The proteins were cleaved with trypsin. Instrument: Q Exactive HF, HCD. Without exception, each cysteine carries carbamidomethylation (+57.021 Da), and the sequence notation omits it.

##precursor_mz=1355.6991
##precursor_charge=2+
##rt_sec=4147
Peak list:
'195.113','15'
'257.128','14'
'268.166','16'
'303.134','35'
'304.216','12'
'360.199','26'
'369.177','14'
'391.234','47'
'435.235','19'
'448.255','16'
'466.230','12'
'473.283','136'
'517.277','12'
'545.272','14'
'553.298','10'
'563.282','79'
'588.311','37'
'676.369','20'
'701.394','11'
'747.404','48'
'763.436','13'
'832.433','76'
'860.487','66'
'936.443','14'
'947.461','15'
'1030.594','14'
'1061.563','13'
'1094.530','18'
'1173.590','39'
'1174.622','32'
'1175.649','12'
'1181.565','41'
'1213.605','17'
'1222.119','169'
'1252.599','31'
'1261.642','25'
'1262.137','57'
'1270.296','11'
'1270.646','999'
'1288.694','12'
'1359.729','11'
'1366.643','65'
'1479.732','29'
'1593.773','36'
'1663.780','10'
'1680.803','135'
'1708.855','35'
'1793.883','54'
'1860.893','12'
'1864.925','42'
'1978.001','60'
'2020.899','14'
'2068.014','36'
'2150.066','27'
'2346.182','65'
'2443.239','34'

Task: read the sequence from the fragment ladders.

The neutral mass of the precursor (m/z 1355.6991, 2+) is 2709.384 Da.

Series: y; read from: C-terminus; start: water plus a proton (19.018):
y ion 360.199: +341.181 = a gap (residues unknown)
y ion 473.283: +113.084 = L/I
y ion 588.311: +115.028 = D
y ion 701.394: +113.083 = L/I
y ion 832.433: +131.039 = M
y ion 947.461: +115.028 = D
y ion 1094.530: +147.069 = F
y ion 1181.565: +87.035 = S
y ion 1252.599: +71.034 = A
y ion 1366.643: +114.044 = N
y ion 1479.732: +113.089 = L/I
y ion 1593.773: +114.041 = N
y ion 1680.803: +87.030 = S
y ion 1793.883: +113.080 = L/I
y ion 1864.925: +71.042 = A
y ion 1978.001: +113.076 = L/I
y ion 2150.066: +172.065 = a gap that fits A + T, or D + G (order open)
y ion 2346.182: +196.116 = a gap that fits P + V (order open)
y ion 2443.239: +97.057 = P
From the last y ion to the intact peptide (MH+): 267.15 = a gap (residues unknown)

From the N-terminus, the b series, with one proton (1.007) as its origin:
b ion 268.166: +267.159 = a gap (residues unknown)
b ion 1030.594: +762.428 = a gap (residues unknown)

Partial sequence: [267.159]P[196.116][172.065]LALSNLNASFDMLDL[341.181]. Mass does not tell L from I, so L stands for either.

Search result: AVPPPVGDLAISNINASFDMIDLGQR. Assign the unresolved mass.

Gap 267.159 -> AVP (267.158)
Gap 196.116 -> PV (196.121)
Gap 172.065 -> GD (172.048)
Gap 341.181 -> GQR (341.181)
Total: 2709.380 Da calculated, 2709.384 Da from the precursor.

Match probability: 99%
Fragment matches: y3 360.199, y4 473.283, y5 588.311, y6 701.394, y7 832.433, y8 947.461, y9 1094.530, y10 1181.565, y11 1252.599, y12 1366.643, y13 1479.732, y14 1593.773, y15 1680.803, y16 1793.883, y17 1864.925, y18 1978.001, y20 2150.066, y22 2346.182, y22++ 1173.590, y23 2443.239, y23++ 1222.119, y24++ 1270.646, b3 268.166, b11 1030.594, y15-NH3 1663.780, y23-NH3++ 1213.605, y24-H2O++ 1261.642, y24-NH3++ 1262.137, internal PP 195.113, internal PVGD 369.177, internal VPPP 391.234, internal PPPVG 448.255, internal PPVGD 466.230, internal PVGDLA 553.298, internal PPPVGD 563.282